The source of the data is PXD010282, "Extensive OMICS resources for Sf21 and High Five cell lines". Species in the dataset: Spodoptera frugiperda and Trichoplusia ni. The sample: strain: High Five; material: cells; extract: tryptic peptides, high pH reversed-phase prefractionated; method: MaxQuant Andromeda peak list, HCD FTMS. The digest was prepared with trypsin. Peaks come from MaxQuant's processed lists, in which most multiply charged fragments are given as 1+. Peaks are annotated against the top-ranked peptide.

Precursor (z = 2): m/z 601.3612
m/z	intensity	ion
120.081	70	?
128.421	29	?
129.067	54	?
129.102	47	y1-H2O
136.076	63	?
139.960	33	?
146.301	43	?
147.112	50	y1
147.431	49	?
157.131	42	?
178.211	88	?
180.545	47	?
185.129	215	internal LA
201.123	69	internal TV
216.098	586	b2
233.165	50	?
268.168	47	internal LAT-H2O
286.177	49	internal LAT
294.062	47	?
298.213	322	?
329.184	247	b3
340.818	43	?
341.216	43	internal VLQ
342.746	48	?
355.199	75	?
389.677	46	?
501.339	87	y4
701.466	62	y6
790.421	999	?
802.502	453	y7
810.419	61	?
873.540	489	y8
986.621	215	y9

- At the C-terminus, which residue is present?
  Lysine (K)

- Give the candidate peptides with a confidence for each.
  TNLATTVLQLK, high

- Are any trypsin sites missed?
  No site was missed.